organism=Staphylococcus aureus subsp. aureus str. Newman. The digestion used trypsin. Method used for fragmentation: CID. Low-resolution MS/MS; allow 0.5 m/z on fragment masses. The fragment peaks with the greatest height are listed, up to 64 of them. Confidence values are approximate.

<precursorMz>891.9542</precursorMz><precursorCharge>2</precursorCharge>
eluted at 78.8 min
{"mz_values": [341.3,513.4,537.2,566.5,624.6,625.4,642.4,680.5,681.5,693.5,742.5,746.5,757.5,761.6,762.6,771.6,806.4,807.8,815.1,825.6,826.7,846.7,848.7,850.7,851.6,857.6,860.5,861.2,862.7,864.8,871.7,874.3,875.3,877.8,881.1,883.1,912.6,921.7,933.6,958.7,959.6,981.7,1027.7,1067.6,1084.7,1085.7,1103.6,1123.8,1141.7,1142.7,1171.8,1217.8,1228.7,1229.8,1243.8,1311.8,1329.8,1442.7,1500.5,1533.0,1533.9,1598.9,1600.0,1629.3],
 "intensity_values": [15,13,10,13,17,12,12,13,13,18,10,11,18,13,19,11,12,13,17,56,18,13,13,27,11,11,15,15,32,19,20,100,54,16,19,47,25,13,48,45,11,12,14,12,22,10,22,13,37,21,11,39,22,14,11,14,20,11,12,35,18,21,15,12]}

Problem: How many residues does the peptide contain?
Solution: Residues: 16.

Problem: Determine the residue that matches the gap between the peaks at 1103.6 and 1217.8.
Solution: For a gap of 114.2, the match is asparagine (N), with residue mass 114.0.

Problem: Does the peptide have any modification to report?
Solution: Yes, namely a heavy SILAC label on K16.

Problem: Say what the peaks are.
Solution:
* 513.4 = y4
* 566.5 = b5
* 624.6 = y5-18
* 642.4 = y5
* 680.5 = b6
* 850.7 = b8
* 851.6 = b8 M+1
* 862.7 = y7
* 883.1 = p-18^2
* 921.7 = b9
* 933.6 = y8
* 1103.6 = y10
* 1123.8 = b11-18
* 1141.7 = b11
* 1142.7 = b11 M+1
* 1217.8 = y11
* 1533.0 = y14
* 1533.9 = y14 M+1

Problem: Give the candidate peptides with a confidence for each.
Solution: HLTDVNGIAGYEMQVK(+8)
Probability correct: 98%

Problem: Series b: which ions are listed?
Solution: b5, b6, b8, b9 and b11.

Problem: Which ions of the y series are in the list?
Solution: y4, y5, y7, y8, y10, y11 and y14.

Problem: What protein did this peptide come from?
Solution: Glutamyl-aminopeptidase (NWMN_2354, A0A0H3KEZ7), residues 10 to 25.